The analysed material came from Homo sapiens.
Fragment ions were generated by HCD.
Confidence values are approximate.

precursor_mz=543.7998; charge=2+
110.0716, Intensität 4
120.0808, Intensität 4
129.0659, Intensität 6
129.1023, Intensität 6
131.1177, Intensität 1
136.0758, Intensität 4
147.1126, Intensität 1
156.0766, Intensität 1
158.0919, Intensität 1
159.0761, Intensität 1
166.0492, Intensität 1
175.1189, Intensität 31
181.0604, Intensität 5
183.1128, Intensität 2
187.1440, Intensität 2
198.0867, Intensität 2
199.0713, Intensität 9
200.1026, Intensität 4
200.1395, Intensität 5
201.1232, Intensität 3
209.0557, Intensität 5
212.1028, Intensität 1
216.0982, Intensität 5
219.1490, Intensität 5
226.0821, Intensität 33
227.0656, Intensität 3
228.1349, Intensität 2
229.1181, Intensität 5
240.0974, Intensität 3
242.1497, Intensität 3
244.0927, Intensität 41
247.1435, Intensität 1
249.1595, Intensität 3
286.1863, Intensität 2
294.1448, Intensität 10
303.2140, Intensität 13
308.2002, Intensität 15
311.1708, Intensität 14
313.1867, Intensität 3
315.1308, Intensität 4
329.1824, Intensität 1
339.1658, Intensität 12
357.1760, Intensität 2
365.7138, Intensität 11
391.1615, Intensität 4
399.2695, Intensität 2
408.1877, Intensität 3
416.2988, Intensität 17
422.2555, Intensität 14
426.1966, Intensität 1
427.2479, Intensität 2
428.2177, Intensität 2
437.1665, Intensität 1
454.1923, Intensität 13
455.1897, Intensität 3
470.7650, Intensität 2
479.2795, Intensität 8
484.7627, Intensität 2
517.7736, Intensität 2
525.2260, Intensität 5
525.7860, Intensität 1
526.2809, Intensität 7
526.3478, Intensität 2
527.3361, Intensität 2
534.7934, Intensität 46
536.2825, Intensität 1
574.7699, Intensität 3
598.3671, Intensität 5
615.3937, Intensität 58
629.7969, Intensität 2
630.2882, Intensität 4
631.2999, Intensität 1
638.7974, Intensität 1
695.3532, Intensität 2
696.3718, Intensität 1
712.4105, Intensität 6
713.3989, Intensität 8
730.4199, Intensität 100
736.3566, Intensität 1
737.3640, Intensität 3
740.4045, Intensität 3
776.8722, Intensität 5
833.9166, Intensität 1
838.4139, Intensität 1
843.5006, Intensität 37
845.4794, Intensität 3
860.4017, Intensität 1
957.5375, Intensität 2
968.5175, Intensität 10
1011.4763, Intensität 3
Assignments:
y1-NH3 158.0919
y1 175.1189
int AQ 200.1026
int NI-CO 200.1395
int ID-CO 201.1232
a2 216.0982
b2-H2O 226.0821
b2-NH3 227.0656
int NI 228.1349
int ID 229.1181
int QL 242.1497
b2 244.0927
y2-NH3 286.1863
y2 303.2140
y5++ 308.2002
int AQL 313.1867
int DAQ 315.1308
a3 329.1824
b3-H2O 339.1658
b3 357.1760
y6++ 365.7138
y3-NH3 399.2695
y3 416.2988
y7++ 422.2555
b4-H2O 454.1923
y8-NH3++ 470.7650
y8++ 479.2795
b5-H2O 525.2260
y4-H2O 526.3478
precursor-H2O++ 534.7934
y5-NH3 598.3671
y5 615.3937
y6-H2O 712.4105
y6-NH3 713.3989
y6 730.4199
y7 843.5006
Best match: ENIDAQLKR
Confidence: near certain, 99%
Also possible: n/a
Mods: none; Molecular formula: C45H79N15O16; Bond coverage: 7 of 8; From protein: Nuclear pore glycoprotein p62 (NUP62, P37198); Residues: 438-446; Measured neutral mass: 1085.585 Da; Order not fixed by the main ion series: A5-Q6